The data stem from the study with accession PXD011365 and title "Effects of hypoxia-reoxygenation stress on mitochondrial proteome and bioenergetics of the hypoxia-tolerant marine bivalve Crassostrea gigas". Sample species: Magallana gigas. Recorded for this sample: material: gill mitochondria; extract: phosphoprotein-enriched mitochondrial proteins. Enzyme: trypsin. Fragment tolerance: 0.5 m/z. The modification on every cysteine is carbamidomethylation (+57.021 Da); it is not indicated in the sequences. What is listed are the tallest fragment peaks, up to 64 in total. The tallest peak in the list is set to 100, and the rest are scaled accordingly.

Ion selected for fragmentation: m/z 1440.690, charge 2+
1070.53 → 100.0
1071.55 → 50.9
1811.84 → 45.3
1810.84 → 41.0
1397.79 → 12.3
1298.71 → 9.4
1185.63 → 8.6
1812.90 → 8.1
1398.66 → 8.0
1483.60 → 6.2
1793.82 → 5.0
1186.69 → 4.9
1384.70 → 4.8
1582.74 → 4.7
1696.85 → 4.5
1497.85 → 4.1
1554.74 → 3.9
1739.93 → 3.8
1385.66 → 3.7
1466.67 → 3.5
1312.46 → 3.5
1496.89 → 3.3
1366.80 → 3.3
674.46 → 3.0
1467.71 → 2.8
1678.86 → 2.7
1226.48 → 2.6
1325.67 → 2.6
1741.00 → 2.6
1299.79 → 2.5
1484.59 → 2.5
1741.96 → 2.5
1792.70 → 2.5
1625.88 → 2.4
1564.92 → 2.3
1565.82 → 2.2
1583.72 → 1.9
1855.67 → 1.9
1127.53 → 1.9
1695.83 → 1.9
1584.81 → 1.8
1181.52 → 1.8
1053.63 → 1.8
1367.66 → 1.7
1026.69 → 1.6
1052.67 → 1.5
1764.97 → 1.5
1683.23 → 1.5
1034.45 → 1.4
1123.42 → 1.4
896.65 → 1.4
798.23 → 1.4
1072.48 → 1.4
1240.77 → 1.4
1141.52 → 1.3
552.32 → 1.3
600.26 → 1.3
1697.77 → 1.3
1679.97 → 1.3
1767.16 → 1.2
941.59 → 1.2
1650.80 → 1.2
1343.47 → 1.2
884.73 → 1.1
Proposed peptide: GEAPLWNEEDGWVVLDPPSDTAVVER [very likely]
Modifications: none | Chemical formula: C128H190N32O44 | Theoretical neutral mass: 2879.3614 Da | Intensity explained: 83% | Bond coverage: 8 of 25 | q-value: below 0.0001 | Observed mass: 2879.365 Da | Order not fixed by the main ion series: G1-A3, P4-D10, G11-W12, P17-D20, T21-R26
Peak identities:
  674.46 y6
  1070.53 y10
  1071.55 y10 isotope
  1181.52 b11-17
  1185.63 y11
  1186.69 y11 isotope
  1298.71 y12
  1299.79 y12 isotope
  1312.46 y23^2
  1384.70 b12
  1385.66 b12 isotope
  1397.79 y13
  1398.66 y13 isotope
  1466.67 b13-17
  1467.71 b13-17 isotope
  1483.60 b13
  1484.59 b13 isotope
  1496.89 y14
  1554.74 a14
  1582.74 b14
  1583.72 b14 isotope
  1678.86 b15-17
  1679.97 b15-17 isotope
  1695.83 b15
  1739.93 y16
  1741.00 y16 isotope
  1793.82 b16-17
  1810.84 b16
  1811.84 b16 isotope